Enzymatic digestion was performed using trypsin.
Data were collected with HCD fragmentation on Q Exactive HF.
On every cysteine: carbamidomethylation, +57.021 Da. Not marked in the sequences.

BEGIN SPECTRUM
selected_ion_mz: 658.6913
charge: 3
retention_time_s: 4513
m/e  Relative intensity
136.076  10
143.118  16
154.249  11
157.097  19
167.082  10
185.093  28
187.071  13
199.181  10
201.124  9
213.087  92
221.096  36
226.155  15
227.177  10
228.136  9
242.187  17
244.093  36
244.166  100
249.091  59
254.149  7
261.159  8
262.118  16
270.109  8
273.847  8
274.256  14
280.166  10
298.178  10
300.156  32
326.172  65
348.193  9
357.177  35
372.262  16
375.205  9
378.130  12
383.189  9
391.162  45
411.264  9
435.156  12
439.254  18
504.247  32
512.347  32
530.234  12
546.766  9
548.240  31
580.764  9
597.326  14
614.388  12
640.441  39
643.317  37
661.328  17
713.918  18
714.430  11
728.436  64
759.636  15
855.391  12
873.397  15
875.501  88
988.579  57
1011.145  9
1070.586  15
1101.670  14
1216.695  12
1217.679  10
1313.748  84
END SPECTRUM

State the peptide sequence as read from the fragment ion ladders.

The 3+ precursor ion, m/z 658.6913, has neutral mass 1973.052 Da.

The y series is read from the C-terminus and starts from water plus a proton (19.018):
y2 244.166: +225.148 = a gap that could be K + P
y3 372.262: +128.096 = K
y5 614.388: +242.126 = a gap that could be E + L/I, or K + N
y6 728.436: +114.048 = N
y7 875.501: +147.065 = F
y8 988.579: +113.078 = L/I
y9 1101.670: +113.091 = L/I
y10 1216.695: +115.025 = D
y11 1313.748: +97.053 = P
Remaining mass between the last y ion and MH+: 660.31 = an open gap

Take a proton (1.007) as the start and read the b series from the N-terminus:
b2 249.091: +248.084 = a gap that could be M(+15.99) + T
b3 378.130: +129.039 = E
b4 435.156: +57.026 = G
b5 548.240: +113.084 = L/I
b6 661.328: +113.088 = L/I
b8 873.397: +212.069 = a gap that could be D + P

That gives {248.084}EGLLPDLLFN{242.126}K{225.148}; these steps do not settle the rest. Mass does not tell L from I, so L stands for either.

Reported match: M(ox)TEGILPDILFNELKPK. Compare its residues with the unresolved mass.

- M(ox)T: calculated 248.083, observed 248.084
- EL: calculated 242.127, observed 242.126
- PK: calculated 225.148, observed 225.148
The whole peptide comes to 1973.054 Da, against 1973.052 measured.

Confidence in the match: 99%
Peak labels: b2-CH4SO+ at 185.093; int EG at 187.071; int IL-CO at 199.181; int PD at 213.087; a2+ at 221.096; y2-H2O+ at 226.155; int IL at 227.177; int LK at 242.187; int NE at 244.093; y2+ at 244.166; b2+ at 249.091; int LF at 261.159; int FN at 262.118; int EGI at 300.156; int LPD at 326.172; int NEL at 357.177; y3+ at 372.262; int LFN at 375.205; b3+ at 378.130; int FNE at 391.162; b4+ at 435.156; int ILPD at 439.254; int LFNE at 504.247; b5-H2O+ at 530.234; b5+ at 548.240; b6-CH4SO+ at 597.326; y5+ at 614.388; b6-H2O+ at 643.317; b6+ at 661.328; y12++ at 713.918; y6+ at 728.436; b8-H2O+ at 855.391; b8+ at 873.397; y7+ at 875.501; y8+ at 988.579; y9+ at 1101.670; y10+ at 1216.695; y11+ at 1313.748